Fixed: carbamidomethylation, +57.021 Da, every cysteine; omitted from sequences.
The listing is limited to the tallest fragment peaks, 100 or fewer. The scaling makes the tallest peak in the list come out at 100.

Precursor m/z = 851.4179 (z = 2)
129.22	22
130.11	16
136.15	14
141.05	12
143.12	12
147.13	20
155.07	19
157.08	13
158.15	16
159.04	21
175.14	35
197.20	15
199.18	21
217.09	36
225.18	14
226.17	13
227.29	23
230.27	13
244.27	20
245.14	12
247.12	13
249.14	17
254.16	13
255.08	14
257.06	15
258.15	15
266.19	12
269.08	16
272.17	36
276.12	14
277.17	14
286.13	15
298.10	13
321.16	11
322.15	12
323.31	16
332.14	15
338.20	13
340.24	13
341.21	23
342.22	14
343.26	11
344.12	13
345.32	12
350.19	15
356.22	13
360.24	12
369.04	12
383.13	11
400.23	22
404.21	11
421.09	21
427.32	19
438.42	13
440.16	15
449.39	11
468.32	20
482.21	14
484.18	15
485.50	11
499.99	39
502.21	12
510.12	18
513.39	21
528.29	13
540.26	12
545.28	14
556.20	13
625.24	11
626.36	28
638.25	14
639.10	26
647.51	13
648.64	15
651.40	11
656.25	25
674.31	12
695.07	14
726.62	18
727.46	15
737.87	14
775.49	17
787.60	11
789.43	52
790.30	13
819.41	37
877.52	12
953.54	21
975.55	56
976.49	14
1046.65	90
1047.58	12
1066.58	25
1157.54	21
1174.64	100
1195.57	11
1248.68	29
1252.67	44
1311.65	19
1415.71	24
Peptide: TDSSHQAWYLLQPR 0.99
Elemental formula: C76H112N22O23
Precursor error: -3.4 ppm
Bonds covered: 11 of 13
Source protein: Ras GTPase-activating protein 2 (RASA2, Q15283)
Peak annotations: 175.14 [y1] | 272.17 [y2] | 400.23 [y3] | 513.39 [y4] | 626.36 [y5] | 789.43 [y6] | 975.55 [y7] | 1046.65 [y8] | 1174.64 [y9] | 1311.65 [y10] | 217.09 [b2] | 528.29 [b5] | 656.25 [b6] | 157.08 [y1-H2O] | 254.16 [y2-H2O] | 286.13 [b3-H2O] | 510.12 [b5-H2O] | 638.25 [b6-H2O] | 276.12 [a3] | 136.15 [Imm-Y] | 159.04 [Imm-W] | 790.30 [y6 M+1] | 976.49 [y7 M+1] | 1047.58 [y8 M+1]

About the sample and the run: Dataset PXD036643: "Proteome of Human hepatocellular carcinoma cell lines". This one is from Homo sapiens. Conditions of this sample: run type: fraction series; strain: HCCLM3; material: cultured cells; health: hepatocellular carcinoma; medium: DMEM with 10% fetal bovine serum; extract: whole-cell lysate tryptic peptides, high-pH reversed-phase fractionated; fraction: 5. Protein digestion was performed with trypsin. The instrument in this experiment was Q Exactive HF; ions were fragmented by HCD. Expect fragment mass errors of up to 0.5 m/z.